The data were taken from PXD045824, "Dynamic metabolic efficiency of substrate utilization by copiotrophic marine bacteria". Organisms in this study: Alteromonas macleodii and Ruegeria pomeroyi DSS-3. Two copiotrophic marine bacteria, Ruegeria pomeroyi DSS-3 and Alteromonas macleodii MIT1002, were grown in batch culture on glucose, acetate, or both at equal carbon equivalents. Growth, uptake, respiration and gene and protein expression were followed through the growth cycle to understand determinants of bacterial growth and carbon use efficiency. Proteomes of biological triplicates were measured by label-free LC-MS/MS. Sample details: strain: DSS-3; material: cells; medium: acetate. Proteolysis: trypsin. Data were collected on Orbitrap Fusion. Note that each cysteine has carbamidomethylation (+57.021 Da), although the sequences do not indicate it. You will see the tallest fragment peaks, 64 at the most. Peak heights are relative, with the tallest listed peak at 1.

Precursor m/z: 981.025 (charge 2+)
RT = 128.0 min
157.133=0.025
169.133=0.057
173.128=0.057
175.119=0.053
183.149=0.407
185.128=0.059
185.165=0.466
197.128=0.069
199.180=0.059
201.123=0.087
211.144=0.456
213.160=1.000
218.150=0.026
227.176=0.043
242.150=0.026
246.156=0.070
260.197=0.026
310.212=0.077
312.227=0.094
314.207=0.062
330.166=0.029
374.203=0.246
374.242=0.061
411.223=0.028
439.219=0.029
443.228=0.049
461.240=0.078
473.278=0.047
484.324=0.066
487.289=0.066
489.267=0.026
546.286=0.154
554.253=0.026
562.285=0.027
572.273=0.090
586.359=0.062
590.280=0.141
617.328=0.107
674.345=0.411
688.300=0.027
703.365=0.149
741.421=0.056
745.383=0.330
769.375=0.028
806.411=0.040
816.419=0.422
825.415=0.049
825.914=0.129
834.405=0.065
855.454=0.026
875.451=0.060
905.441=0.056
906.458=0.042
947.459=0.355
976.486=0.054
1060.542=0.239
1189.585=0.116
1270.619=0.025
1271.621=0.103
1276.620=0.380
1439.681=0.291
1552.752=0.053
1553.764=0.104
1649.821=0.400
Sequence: IVVPLYSELMAAGAGDNIK 0.99
PTMs: none; Backbone bonds with an ion: 16 of 18; Protein match: Branched-chain amino acid ABC transporter, periplasmic substrate-binding protein (SPO1021, Q5LUN2); Residues: 291-309; Neutral mass: 1960.035 Da; Stretches of unproven order: I1-V2, I18-K19
Peak labels: 260.20 (y2+); 374.24 (y3+); 489.27 (y4+); 546.29 (y5+); 617.33 (y6+); 674.35 (y7+); 745.38 (y8+); 816.42 (y9+); 947.46 (y10+); 1060.54 (y11+); 1189.59 (y12+); 1276.62 (y13+); 1439.68 (y14+); 1552.75 (y15+); 1649.82 (y16+); 825.42 (y16++); 213.16 (b2+); 312.23 (b3+); 185.17 (a2+); 169.13 (internal VP-CO); 183.15 (internal PL-CO); 197.13 (internal VP); 211.14 (internal PL); 310.21 (internal VPL); 330.17 (internal SEL); 461.24 (internal PLYS); 473.28 (internal VPLY); 590.28 (internal PLYSE); 703.37 (internal PLYSEL)